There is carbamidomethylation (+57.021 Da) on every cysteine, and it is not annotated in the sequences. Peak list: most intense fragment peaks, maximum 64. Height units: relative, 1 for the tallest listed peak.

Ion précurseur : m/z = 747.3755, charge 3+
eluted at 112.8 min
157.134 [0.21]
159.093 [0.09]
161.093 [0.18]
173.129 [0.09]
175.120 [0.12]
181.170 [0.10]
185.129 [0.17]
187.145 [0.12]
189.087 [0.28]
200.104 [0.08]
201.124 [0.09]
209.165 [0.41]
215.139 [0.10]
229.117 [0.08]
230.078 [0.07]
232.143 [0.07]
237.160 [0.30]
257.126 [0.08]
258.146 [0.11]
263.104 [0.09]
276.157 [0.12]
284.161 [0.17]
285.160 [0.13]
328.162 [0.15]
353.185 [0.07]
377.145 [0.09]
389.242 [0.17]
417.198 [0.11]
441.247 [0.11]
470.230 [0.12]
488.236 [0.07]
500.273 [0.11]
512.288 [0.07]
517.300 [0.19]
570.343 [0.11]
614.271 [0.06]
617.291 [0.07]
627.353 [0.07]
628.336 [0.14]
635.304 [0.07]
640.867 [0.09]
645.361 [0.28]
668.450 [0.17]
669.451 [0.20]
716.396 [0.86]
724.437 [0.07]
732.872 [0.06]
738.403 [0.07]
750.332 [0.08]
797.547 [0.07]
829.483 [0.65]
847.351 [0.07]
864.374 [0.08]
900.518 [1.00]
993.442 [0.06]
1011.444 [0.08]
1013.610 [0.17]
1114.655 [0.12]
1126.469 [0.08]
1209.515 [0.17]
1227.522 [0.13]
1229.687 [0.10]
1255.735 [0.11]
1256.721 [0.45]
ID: TSIDAFDNFDTIALAQQLEK
Assignment confidence: confident, 99%
PTMs: none; Mass error: +1.7 ppm; Taxon: Bombyx mori
Marked peaks: 157.134: internal IA-CO, 161.093: a(2), 173.129: internal SI-CO, 185.129: internal IA, 187.145: internal TI-CO, 189.087: b(2), 200.104: internal AQ, 201.124: internal SI, 215.139: internal TI, 229.117: internal ID, 230.078: internal DN, 257.126: internal QQ, 258.146: y(2)-H2O, 263.104: internal FD, 276.157: y(2), 284.161: b(3)-H2O, 328.162: internal AQQ, 377.145: internal FDN, 389.242: y(3), 417.198: b(4), 441.247: internal LAQQ, 470.230: b(5)-H2O, 488.236: b(5), 500.273: y(4)-NH3, 517.300: y(4), 617.291: b(6)-H2O, 627.353: y(5)-H2O, 628.336: y(5)-NH3, 635.304: b(6), 645.361: y(5), 716.396: y(6), 750.332: b(7), 829.483: y(7), 847.351: b(8)-NH3, 864.374: b(8), 900.518: y(8), 993.442: b(9)-H2O, 1011.444: b(9), 1013.610: y(9), 1114.655: y(10), 1126.469: b(10), 1209.515: b(11)-H2O, 1227.522: b(11), 1229.687: y(11)

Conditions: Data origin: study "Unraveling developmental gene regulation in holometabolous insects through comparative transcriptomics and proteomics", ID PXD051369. Derived from Bombyx mori. Sample details: material: whole animal; time: pupa, day 3 post-pupation; stage: pupa. Protease for the digest: trypsin. Spectra from Orbitrap Exploris 480, fragmentation method HCD.